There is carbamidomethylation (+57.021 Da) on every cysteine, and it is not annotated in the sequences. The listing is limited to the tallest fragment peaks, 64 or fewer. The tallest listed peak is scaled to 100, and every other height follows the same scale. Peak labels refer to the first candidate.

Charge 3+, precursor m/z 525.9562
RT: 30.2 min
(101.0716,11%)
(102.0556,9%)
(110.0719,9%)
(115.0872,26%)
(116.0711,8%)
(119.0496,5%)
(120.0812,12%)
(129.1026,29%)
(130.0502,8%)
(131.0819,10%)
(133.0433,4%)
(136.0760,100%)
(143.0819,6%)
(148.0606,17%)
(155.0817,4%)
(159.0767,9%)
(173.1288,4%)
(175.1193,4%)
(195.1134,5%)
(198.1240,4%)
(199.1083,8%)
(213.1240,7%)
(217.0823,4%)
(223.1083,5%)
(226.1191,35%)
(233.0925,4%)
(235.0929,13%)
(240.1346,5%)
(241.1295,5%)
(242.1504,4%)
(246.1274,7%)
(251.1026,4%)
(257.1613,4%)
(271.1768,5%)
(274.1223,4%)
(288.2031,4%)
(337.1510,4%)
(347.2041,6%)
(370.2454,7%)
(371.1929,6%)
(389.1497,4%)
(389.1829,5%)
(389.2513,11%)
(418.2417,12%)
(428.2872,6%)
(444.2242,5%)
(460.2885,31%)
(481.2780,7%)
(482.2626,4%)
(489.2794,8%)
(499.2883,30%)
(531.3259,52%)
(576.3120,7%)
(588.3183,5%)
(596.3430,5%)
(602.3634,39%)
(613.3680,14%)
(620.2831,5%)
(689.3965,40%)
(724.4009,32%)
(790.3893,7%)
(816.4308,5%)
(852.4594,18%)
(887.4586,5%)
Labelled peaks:
imm(Q) 101.0716
imm(E) 102.0556
internal AA-28 115.0872
internal SA-28 131.0819
imm(Y) 136.0760
internal AA 143.0819
internal SA 159.0767
internal PQ-28 198.1240
internal YS-28 223.1083
internal PQ 226.1191
internal YS-18 233.0925
b2-17 240.1346
internal QL 242.1504
internal YS 251.1026
b2 257.1613
y2-17 271.1768
y2 288.2031
b3 370.2454
internal QLE 371.1929
internal PQY 389.1829
y3 389.2513
y4 460.2885
b4-18 481.2780
b4-17 482.2626
b4 499.2883
y5 531.3259
b5 596.3430
y6 602.3634
y7 689.3965
b6 724.4009
y8 852.4594
b7 887.4586
Rank 1: KQLEPQYSAAATRL, 99%
Mods: none
Precursor error: +3.2 ppm
Backbone bonds with an ion: 11 of 13
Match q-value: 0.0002
Measured neutral mass: 1574.847 Da
Order not shown by the fragments: K1-Q2, R13-L14

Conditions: Sampled organism(s): Macrostomum lignano. Sample conditions: strain: DV1; material: tail tissue; extract: deglycosylated. Peptides were generated by digestion with Lys-N. Instrument used: Q Exactive. Fragmentation used: HCD.